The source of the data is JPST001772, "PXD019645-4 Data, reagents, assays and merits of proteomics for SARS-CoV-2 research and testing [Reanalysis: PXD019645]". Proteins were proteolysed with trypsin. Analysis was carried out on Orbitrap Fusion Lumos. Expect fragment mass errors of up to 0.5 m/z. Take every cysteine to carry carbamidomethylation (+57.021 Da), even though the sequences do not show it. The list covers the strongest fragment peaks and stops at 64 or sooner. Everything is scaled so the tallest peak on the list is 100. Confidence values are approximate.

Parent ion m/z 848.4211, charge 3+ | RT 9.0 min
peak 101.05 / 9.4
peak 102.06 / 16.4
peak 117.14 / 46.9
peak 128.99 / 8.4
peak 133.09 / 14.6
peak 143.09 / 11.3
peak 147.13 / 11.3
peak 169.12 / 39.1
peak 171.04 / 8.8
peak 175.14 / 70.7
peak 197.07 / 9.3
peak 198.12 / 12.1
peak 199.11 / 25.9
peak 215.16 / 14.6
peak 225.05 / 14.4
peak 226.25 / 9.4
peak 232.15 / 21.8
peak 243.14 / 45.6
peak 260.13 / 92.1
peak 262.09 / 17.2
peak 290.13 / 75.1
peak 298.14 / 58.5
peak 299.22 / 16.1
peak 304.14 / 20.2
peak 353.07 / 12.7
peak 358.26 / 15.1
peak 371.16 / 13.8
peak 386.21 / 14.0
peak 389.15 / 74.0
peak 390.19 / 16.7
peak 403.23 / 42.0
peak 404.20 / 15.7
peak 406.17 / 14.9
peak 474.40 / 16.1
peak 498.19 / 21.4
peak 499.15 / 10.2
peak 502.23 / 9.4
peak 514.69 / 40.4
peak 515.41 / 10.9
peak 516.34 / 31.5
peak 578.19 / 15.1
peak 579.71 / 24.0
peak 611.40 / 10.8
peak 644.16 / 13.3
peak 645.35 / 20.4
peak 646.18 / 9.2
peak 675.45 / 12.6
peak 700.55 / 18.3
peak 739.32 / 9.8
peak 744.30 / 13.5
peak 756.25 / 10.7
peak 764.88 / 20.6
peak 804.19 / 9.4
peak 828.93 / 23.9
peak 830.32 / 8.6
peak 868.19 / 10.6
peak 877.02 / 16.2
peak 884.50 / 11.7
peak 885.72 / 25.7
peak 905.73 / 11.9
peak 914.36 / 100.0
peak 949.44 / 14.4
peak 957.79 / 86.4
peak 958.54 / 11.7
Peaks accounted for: 175.14 y1 +R, 304.14 y2 +E, 403.23 y3 +V, 516.34 y4 +L, 645.35 y5 +E, 744.30 y6 +V, 644.16 y10^2+, 700.55 y11^2+ +L, 764.88 y12^2+ +Q, 828.93 y13^2+ +Q, 885.72 y14^2+ +N, 914.36 y15^2+ +G, 957.79 y16^2+ +S, 260.13 b2 +VC, 389.15 b3 +E, 502.23 b4 +L, 386.21 y3-NH3, 371.16 b3-H2O, 232.15 a2, 390.19 b3 13C, 404.20 y3 13C, 646.18 y5 13C
Call: VCELQSGNQQLEEQRVELVER, secure, 99%
Modifications: only the fixed ones
Formula: C104H175N33O39S
Monoisotopic mass: 2542.2446 Da
Explained intensity: 49%
Backbone bonds with an ion: 16 of 20
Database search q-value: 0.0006